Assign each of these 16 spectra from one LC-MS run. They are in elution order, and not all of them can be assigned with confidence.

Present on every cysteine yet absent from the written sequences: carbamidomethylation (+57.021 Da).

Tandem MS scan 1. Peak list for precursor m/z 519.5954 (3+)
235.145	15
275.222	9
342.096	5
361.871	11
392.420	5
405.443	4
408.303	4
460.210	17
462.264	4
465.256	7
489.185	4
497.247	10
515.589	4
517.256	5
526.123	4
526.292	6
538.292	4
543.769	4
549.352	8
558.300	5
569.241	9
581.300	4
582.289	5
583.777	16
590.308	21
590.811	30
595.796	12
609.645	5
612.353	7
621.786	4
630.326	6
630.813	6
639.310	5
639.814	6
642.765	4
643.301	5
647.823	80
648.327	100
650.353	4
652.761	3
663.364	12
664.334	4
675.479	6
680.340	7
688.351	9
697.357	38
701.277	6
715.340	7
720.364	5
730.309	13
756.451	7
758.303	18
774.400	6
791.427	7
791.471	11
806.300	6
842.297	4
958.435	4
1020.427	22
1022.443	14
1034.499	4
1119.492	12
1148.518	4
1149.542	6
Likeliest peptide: YVDENQDRYVKK, probability 90%
Modifications: none | Molecular formula: C68H105N19O23 | Mass error: +0.8 ppm | Observed mass: 1555.764 Da | Order taken from the database: E4-R8, Y9-K12
Assignments: 648.327 = y10++ iso1 | 647.823 = y10++ | 697.357 = y11++ | 590.811 = y9++ iso1 | 1020.427 = b8+ | 590.308 = y9++ | 235.145 = a2+ | 688.351 = y11-H2O++ | 791.427 = y6-NH3+ | 639.814 = y10-NH3++ iso1 | 639.310 = y10-NH3++ | 581.300 = y9-H2O++

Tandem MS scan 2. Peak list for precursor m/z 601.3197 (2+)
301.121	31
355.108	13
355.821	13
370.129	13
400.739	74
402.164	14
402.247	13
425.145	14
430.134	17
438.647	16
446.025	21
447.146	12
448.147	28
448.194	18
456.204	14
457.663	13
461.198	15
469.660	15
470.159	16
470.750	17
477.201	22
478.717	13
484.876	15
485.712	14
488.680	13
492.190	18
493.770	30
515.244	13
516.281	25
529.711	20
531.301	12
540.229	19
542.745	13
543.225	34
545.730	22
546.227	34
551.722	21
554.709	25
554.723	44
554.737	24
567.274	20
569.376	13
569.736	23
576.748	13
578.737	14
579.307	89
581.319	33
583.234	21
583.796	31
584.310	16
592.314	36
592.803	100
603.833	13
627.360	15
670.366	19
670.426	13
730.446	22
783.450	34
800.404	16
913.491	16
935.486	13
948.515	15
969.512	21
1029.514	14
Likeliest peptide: TNGEIREINR, probability 95%
Modifications: none | Molecular formula: C48H84N18O18 | Mass error: +3.1 ppm | Observed mass: 1200.625 Da | Order taken from the database: T1-N2, G3-E4, R6-E7, N9-R10
Assignments: 592.803 = precursor-NH3++ | 400.739 = y6++ | 592.314 = precursor-H2O++ | 783.450 = y6-NH3+ | 493.770 = y8++ | 969.512 = y8-NH3+ | 670.366 = y5-NH3+ | 913.491 = b8+ | 800.404 = b7+ | 402.164 = b4+ | 402.247 = y3+ | 515.244 = b5+

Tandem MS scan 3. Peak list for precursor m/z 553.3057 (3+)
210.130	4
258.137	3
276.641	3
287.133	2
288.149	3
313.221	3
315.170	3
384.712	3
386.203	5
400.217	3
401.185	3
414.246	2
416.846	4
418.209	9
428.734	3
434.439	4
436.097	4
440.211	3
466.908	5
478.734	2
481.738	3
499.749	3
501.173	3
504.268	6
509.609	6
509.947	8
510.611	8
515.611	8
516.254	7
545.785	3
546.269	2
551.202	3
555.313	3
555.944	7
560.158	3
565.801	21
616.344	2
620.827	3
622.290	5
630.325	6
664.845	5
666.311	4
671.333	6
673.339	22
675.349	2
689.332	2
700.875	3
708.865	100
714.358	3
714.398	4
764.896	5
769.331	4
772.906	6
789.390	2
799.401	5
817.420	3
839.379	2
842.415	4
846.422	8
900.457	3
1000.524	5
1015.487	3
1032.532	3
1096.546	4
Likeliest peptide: LKASQVATGIRDNER, probability 90%
Modifications: none | Molecular formula: C68H120N24O24 | Mass error: +2.7 ppm | Observed mass: 1656.895 Da | Order taken from the database: S4-Q5, V6-I10, R11-D12, N13-R15
Assignments: 708.865 = y13++ | 673.339 = y12++ | 565.801 = y10++ | 418.209 = y3+ | 515.611 = y14+++ | 671.333 = y5-H2O+ | 772.906 = y14++ | 386.203 = internal ASQV | 842.415 = y7-NH3+ | 313.221 = b3+ | 620.827 = y11-H2O++ | 401.185 = y3-NH3+ | 400.217 = internal QVAT | 689.332 = y5+ | 287.133 = y2-NH3+

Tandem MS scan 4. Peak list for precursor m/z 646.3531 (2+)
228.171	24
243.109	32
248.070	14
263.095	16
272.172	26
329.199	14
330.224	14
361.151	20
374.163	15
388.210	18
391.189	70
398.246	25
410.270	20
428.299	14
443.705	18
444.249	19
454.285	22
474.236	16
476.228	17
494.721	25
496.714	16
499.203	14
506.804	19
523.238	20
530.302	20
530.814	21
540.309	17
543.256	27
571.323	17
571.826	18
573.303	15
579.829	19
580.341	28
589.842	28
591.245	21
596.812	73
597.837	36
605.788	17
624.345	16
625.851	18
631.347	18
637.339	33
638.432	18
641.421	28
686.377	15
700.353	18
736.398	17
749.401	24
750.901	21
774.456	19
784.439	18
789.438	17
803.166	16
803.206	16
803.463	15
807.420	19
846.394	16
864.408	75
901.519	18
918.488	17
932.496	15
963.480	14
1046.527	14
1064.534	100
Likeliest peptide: VKTVSCLLKED, probability 99%
Modifications: only the fixed ones | Molecular formula: C55H98N14O19S | Mass error: +4.9 ppm | Observed mass: 1290.692 Da | Order taken from the database: S5-L8, K9-E10
Assignments: 1064.534 = y9+ | 864.408 = y7+ | 596.812 = y10++ | 391.189 = y3+ | 637.339 = precursor-H2O++ | 228.171 = b2+ | 410.270 = b4-H2O+ | 361.151 = internal SCL | 506.804 = b9-NH3++ | 579.829 = b10++ | 571.826 = b10-NH3++ iso1 | 901.519 = b8+ | 571.323 = b10-NH3++ | 474.236 = internal SCLL | 846.394 = y7-H2O+ | 963.480 = y8+ | 1046.527 = y9-H2O+

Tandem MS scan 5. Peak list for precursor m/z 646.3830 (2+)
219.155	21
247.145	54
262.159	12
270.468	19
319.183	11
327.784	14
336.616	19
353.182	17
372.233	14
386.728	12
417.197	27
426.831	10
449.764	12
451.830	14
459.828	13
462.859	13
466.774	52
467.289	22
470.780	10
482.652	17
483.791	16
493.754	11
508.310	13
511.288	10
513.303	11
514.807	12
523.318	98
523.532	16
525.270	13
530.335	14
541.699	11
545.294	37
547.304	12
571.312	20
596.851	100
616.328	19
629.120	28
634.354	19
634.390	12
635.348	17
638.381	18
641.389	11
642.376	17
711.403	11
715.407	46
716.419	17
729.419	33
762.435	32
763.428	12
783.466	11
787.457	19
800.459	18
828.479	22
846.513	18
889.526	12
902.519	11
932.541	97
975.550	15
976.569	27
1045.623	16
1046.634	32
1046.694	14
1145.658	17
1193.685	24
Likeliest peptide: VFLGLKSTEVAK, probability 99%
Modifications: none | Molecular formula: C60H102N14O17 | Mass error: -2.5 ppm | Observed mass: 1290.751 Da | Order taken from the database: G4-L5, K6-S7, V10-A11
Assignments: 596.851 = y11++ | 523.318 = y10++ | 932.541 = y9+ | 247.145 = b2+ | 466.774 = y9++ | 762.435 = y7+ | 417.197 = internal STEV | 616.328 = y6-H2O+ | 846.513 = b8+ | 1145.658 = b11+ | 1045.623 = y10+ | 975.550 = b9+ | 530.335 = b5+ | 514.807 = y10-NH3++ | 547.304 = y5+

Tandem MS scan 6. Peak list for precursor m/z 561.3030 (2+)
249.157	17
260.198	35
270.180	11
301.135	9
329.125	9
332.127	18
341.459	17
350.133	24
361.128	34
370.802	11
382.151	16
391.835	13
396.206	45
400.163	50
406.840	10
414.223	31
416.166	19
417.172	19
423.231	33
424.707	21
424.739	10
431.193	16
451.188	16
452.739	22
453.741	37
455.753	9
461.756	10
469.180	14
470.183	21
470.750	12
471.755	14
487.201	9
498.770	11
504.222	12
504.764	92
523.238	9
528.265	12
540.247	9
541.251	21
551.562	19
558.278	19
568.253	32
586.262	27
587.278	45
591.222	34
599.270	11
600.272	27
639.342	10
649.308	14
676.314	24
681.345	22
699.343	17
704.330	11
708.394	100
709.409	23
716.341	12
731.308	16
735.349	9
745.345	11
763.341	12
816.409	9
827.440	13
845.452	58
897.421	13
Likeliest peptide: LYHDFSVLK, probability 99%
Modifications: none | Molecular formula: C54H80N12O14 | Mass error: -0.2 ppm | Observed mass: 1120.591 Da | Order taken from the database: D4-F5, L8-K9
Assignments: 708.394 = y6+ | 504.764 = y8++ | 845.452 = y7+ | 400.163 = internal HDF | 396.206 = b3-H2O+ | 260.198 = y2+ | 423.231 = y7++ | 414.223 = y7-H2O++ | 676.314 = b5+ | 827.440 = y7-H2O+ | 763.341 = b6+ | 735.349 = a6+

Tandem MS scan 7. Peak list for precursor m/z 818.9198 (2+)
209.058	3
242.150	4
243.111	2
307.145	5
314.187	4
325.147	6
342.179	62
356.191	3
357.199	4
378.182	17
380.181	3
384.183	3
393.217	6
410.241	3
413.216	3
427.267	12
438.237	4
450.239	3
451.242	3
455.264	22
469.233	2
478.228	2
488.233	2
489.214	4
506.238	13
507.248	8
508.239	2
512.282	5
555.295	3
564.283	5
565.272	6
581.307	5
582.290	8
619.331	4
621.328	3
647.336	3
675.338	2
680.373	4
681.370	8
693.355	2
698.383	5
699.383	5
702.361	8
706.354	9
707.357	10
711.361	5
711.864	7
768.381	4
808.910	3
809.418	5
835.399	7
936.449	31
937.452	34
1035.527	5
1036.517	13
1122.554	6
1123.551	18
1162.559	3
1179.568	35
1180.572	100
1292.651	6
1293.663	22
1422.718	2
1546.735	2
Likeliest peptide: GPIAEGGAAGRWGPGQR, probability 60%; or another sequence or form, probability 40%
Observed mass: 1635.825 Da
Assignments: 1180.572 = b13+ | 1123.551 = b12+ | 706.354 = b9-H2O+ | 507.248 = b6-H2O+ | 582.290 = b7+ | 564.283 = b7-H2O+ | 450.239 = b5-H2O+ | 1162.559 = b13-H2O+
Apparently also in the isolation window: VNQIGSVTESLQACK [z=2] - 307.145 = y2+ | 342.179 = b3+ | 378.182 = y3+ | 455.264 = b4+ | 506.238 = y4+ | 512.282 = b5+ | 698.383 = b7+ | 835.399 = y7+ | 936.449 = y8+ | 1179.568 = y11+ | 1292.651 = y12+

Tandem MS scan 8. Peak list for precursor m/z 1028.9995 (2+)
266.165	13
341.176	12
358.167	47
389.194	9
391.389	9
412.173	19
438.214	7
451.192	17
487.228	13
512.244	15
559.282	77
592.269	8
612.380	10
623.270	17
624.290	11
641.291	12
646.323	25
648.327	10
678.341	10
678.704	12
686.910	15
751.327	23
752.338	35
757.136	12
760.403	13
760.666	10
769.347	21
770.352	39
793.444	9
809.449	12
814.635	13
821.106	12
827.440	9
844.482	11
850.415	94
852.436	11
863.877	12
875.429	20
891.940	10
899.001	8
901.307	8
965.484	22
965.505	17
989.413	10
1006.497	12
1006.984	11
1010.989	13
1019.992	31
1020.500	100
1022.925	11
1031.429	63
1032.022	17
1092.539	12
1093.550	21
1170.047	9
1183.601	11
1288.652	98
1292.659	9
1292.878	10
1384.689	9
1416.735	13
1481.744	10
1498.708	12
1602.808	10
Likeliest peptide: AGAGTPGEQPVAFDLSPEASR, probability 90%
Modifications: none | Molecular formula: C88H137N25O32 | Mass error: -0.8 ppm | Observed mass: 2055.984 Da | Order taken from the database: A1-T5, P10-V11, A12-L15, P17-R21
Assignments: 1020.500 = precursor-NH3++ | 1288.652 = y12+ | 850.415 = y16++ | 559.282 = y5+ | 358.167 = b5+ | 1019.992 = precursor-H2O++ | 646.323 = y6+ | 751.327 = b9-H2O+ | 965.484 = b11+ | 769.347 = b9+ | 623.270 = b8-H2O+ | 512.244 = b7+ | 1416.735 = y13+ | 1092.539 = y10+ | 1498.708 = b16+ | 641.291 = b8+ | 891.940 = y17-H2O++ | 1602.808 = y15+

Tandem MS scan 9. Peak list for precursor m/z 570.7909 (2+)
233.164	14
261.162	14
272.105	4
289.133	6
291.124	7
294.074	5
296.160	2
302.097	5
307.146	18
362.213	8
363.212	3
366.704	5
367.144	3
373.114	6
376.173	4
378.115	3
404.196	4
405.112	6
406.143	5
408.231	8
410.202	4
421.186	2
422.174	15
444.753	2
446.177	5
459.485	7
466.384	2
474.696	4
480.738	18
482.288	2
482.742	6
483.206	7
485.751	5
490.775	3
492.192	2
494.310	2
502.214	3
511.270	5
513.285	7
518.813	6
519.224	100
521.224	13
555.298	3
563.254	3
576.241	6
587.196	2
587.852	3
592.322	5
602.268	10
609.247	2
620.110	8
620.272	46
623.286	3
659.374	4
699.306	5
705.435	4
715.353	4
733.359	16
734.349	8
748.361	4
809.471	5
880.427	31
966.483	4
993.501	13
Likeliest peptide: FLFLTPDCK, probability 99%
Modifications: only the fixed ones | Molecular formula: C54H81N11O14S | Mass error: -1.1 ppm | Observed mass: 1139.567 Da | Order taken from the database: C8-K9
Assignments: 519.224 = y4+ | 620.272 = y5+ | 880.427 = y7+ | 307.146 = y2+ | 733.359 = y6+ | 422.174 = y3+ | 233.164 = a2+ | 261.162 = b2+ | 993.501 = y8+ | 602.268 = y5-H2O+ | 408.231 = b3+ | 289.133 = y2-H2O+ | 715.353 = y6-H2O+

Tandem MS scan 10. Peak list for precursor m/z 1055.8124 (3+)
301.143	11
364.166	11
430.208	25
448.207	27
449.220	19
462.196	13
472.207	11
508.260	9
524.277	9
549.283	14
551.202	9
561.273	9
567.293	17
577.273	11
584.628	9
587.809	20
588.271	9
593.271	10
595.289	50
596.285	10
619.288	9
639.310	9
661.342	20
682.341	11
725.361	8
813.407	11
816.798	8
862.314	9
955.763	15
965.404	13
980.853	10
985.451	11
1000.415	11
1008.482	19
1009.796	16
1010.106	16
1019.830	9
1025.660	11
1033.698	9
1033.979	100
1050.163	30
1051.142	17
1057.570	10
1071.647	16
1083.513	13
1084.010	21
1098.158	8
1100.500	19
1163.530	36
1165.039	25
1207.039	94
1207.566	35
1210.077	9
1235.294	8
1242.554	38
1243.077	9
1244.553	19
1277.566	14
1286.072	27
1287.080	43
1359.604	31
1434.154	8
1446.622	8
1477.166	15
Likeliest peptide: AAASFFSASCVPCADQSSFPKLCQLCAGK, probability 90%
Modifications: only the fixed ones | Molecular formula: C135H209N37O43S4 | Mass error: -1.1 ppm | Observed mass: 3164.415 Da | Order taken from the database: A1-F5, C13-S18, P20-K29
Assignments: 1033.979 = y18++ | 1207.039 = y21++ | 595.289 = b6+ | 1242.554 = y22++ | 1163.530 = y20++ | 1359.604 = y24++ | 1286.072 = y23++ | 430.208 = b5-H2O+ | 1084.010 = y19++ iso1 | 587.809 = y10++ | 661.342 = y11++ | 567.293 = a6+ | 1277.566 = y23-NH3++ | 1083.513 = y19++ | 577.273 = b6-H2O+ | 1000.415 = b10+ | 985.451 = y17++

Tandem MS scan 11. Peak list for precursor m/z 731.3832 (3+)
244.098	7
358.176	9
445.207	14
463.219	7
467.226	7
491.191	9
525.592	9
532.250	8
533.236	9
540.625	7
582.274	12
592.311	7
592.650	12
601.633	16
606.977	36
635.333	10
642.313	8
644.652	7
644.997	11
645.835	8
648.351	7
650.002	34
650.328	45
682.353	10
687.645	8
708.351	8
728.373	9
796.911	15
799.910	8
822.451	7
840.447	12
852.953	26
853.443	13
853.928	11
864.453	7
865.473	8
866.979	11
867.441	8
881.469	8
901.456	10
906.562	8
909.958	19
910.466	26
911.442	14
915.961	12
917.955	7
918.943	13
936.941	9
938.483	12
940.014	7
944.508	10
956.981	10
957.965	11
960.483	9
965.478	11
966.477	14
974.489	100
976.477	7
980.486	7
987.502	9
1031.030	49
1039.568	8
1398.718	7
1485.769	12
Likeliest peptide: VSEFSGANKEKLEATINELI, probability 90%
Modifications: none | Molecular formula: C96H158N24O34 | Mass error: -4.3 ppm | Observed mass: 2191.128 Da | Order taken from the database: V1-F4, S5-L12, E13-I16
Assignments: 974.489 = b18++ | 1031.030 = b19++ | 852.953 = b16++ | 910.466 = b17++ iso1 | 909.958 = b17++ | 445.207 = b4-H2O+ | 965.478 = b18-H2O++ | 901.456 = b17-NH3++ | 865.473 = y16++ | 645.835 = b12++ | 463.219 = b4+

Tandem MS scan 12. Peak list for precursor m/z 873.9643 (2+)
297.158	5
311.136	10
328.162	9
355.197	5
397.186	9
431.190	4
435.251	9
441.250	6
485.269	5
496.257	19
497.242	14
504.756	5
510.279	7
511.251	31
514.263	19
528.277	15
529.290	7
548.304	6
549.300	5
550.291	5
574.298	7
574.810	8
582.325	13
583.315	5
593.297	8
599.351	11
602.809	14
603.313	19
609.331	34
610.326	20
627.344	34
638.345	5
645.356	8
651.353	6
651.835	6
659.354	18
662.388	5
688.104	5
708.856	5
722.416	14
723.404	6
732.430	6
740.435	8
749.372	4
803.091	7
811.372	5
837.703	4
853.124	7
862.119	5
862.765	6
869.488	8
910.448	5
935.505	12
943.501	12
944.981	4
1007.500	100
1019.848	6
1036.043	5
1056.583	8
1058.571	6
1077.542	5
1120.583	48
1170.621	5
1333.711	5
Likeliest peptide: ISVNNVLPVFDNLM(+15.99)R, probability 90%
Modifications: oxidation on M14 | Molecular formula: C77H127N21O23S | Mass error: +0.3 ppm | Observed mass: 1745.914 Da | Order taken from the database: I1-N4, F10-R15
Assignments: 1007.500 = y8+ | 1120.583 = y9+ | 627.344 = b6+ | 609.331 = b6-H2O+ | 511.251 = b5-NH3+ | 610.326 = y10++ | 528.277 = b5+ | 722.416 = b7-H2O+ | 943.501 = y8-CH4SO+ | 599.351 = a6+ | 328.162 = internal VNN | 1056.583 = y9-CH4SO+ | 740.435 = b7+ | 723.404 = b7-NH3+ | 1333.711 = y11+ | 910.448 = y7+ | 811.372 = y6+
Apparently also in the isolation window: VIHDHFGIVEGLMTTVHAITATQK [z=3] - 548.304 = y5+ | 732.430 = y7+ | 749.372 = b6+ | 869.488 = y8+

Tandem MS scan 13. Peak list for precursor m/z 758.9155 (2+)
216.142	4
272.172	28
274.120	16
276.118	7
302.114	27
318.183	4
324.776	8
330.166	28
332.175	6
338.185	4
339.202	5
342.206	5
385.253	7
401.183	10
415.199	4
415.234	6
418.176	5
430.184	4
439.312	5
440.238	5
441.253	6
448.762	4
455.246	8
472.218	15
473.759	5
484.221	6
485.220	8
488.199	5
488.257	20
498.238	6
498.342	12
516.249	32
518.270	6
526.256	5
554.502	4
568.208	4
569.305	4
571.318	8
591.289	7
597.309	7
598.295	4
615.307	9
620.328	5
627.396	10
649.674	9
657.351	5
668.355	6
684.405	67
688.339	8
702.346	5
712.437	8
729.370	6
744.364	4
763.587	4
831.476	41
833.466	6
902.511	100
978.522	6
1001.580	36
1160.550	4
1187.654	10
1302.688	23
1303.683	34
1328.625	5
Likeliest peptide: TIDWVAFGEIIPR, probability 99%
Modifications: none | Molecular formula: C72H109N17O19 | Mass error: +5.2 ppm | Observed mass: 1515.816 Da | Order taken from the database: T1-I2, G8-E9, P12-R13
Assignments: 902.511 = y8+ | 684.405 = y6+ | 831.476 = y7+ | 1001.580 = y9+ | 1303.683 = y11+ iso1 | 516.249 = b4+ | 330.166 = b3+ | 272.172 = y2+ | 302.114 = internal DW | 1302.688 = y11+ | 274.120 = internal DW-CO | 472.218 = internal DWVA | 498.342 = y4+ | 1187.654 = y10+ | 401.183 = internal DWV | 615.307 = b5+ | 597.309 = b5-H2O+ | 385.253 = y3+ | 498.238 = b4-H2O+ | 318.183 = internal VAF | 415.199 = internal IDW

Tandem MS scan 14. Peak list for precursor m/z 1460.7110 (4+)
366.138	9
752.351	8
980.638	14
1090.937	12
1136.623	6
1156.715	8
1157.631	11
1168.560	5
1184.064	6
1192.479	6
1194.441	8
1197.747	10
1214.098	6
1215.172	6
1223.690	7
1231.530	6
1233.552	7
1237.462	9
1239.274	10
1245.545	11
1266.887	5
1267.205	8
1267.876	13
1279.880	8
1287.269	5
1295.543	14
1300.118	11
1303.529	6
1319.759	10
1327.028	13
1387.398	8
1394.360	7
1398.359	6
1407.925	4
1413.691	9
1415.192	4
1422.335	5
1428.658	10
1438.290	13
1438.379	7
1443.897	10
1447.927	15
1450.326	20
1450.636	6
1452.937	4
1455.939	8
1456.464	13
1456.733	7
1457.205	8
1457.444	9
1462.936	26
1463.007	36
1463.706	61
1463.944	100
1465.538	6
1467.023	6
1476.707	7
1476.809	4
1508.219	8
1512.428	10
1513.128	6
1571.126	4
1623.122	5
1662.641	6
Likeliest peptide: unassigned
Observed mass: 5838.815 Da

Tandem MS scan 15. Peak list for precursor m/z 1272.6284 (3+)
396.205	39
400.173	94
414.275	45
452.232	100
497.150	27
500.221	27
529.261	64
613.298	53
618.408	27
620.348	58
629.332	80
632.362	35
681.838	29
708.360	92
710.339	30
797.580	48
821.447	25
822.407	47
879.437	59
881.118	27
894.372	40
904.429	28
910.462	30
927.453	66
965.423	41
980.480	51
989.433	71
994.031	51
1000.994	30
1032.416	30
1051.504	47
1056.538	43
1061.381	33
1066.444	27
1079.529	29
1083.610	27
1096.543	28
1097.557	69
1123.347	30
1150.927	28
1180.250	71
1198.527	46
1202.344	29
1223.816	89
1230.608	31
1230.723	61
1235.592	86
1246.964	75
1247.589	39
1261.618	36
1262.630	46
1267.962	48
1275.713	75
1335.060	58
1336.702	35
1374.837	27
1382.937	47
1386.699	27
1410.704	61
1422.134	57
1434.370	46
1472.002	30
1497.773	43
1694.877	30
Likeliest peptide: MGQPAEVAAAAVFLASEATFCTGTELLVTGGAELGYGR, probability 90%
Modifications: only the fixed ones | Molecular formula: C167H263N43O55S2 | Mass error: +2.3 ppm | Observed mass: 3814.863 Da | Order taken from the database: M1-V12, F13-L14, A15-A18, C21-L27, G31-L34, G35-R38
Assignments: 452.232 = y4+ | 927.453 = y18++ | 1410.704 = b15-NH3+ | 879.437 = y9+ | 980.480 = y10+ | 822.407 = y8+ | 1051.504 = y20++ | 1230.608 = y24++ | 1000.994 = y19++ | 1079.529 = y11+ | 1096.543 = b12+

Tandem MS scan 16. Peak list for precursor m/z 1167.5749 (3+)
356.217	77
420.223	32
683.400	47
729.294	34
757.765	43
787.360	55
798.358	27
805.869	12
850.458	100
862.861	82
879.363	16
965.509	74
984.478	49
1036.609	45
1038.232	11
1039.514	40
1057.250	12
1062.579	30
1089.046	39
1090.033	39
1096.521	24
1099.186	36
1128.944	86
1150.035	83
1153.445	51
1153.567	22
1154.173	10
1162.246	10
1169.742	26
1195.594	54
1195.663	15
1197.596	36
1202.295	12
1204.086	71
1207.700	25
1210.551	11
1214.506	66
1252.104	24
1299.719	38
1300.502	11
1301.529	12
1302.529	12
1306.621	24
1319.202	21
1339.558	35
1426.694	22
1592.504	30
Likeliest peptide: QCDQFVTEYEPVLIEILVEVMDPSFVCLK, probability 60%; or another sequence or form, probability 40%
Observed mass: 3499.703 Da
Assignments: 850.458 = y7+ | 1195.594 = y10+ | 1153.445 = b9-H2O+ | 420.223 = y3+ | 1096.521 = y9+ | 1306.621 = y11-H2O+ | 879.363 = b7+ | 1300.502 = b10+

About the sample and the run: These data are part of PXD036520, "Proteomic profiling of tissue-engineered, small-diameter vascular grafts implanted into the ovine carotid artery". Sample origin: Ovis aries. Proteomic profiling of biodegradable small-diameter tissue-engineered vascular grafts explanted from the sheep carotid artery after long-term implantation, to find molecular signatures of graft remodelling or failure. Grafts are compared with intact contralateral carotid arteries from the same animals. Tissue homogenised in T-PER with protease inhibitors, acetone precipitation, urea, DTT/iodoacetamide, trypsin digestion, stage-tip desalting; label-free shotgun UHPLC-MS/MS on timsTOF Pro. Enzymatic digestion was performed using trypsin. Mass spectrometer: timsTOF Pro.